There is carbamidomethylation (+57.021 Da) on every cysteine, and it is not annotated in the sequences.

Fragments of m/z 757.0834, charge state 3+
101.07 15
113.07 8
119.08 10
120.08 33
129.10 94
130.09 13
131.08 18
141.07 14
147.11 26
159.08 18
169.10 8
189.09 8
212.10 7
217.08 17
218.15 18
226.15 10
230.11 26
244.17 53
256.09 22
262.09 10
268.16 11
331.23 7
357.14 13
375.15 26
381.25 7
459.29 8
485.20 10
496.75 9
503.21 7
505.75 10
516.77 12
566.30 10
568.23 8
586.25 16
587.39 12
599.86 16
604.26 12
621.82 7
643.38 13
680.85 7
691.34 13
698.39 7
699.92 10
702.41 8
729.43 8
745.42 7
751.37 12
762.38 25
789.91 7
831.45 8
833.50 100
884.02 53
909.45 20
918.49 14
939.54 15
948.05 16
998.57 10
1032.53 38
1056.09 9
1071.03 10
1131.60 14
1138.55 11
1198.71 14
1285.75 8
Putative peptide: GTDTQTPAVLSPSKTQATLKPK
Probability: 90%
Chemical formula: C98H169N27O34
Monoisotopic mass: 2268.2325 Da
Error: -1.8 ppm
Share of listed intensity explained: 66%
Source protein: 28S rRNA (cytosine(4447)-C(5))-methyltransferase (NOP2, P46087)
Protein's organism: Homo sapiens
Observed mass: 2268.228 Da
Fragment matches: y16^2 (833.50) | y1-H2O (129.10) | y2 (244.17) | y17^2 (884.02) | internal TQ (230.11) | y1 (147.11) | b4 (375.15) | b3-H2O (256.09) | a2 (131.08) | b2 (159.08) | internal TD (217.08) | b6-H2O (586.25) | y18^2 (948.05) | y11^2 (599.86) | y18-NH3^2 (939.54) | imm Q (101.07) | y11 (1198.71) | b2-H2O (141.07) | b4-H2O (357.14) | y1-NH3 (130.09) | y12^2 (643.38) | b6 (604.26) | internal PAV (268.16) | b5-H2O (485.20) | y13^2 (699.92) | y19^2 (998.57) | y2-H2O (226.15) | y20^2 (1056.09) | internal TD-CO (189.09) | y12 (1285.75) | internal PA (169.10) | internal PAVL (381.25) | internal TQ-H2O (212.10) | b5 (503.21)
Likely also present: KTCTTVAFTQVNSEDKGALAK, charge 3, m/z 757.05; its peaks: y2 (218.15) | y3 (331.23) | y5 (459.29) | y6 (587.39) | b6 (691.34) | y7 (702.41) | b7 (762.38) | b8 (909.45) | y9 (918.49) | y10 (1032.53) | y11 (1131.60) | b10 (1138.55)

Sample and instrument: Taxonomy: Homo sapiens. Sample details: method: strong cation exchange fractionation; extract: strong cation exchange peptide fraction; fraction: SCX fraction 5. The digest was prepared with trypsin. The data were collected using HCD fragmentation.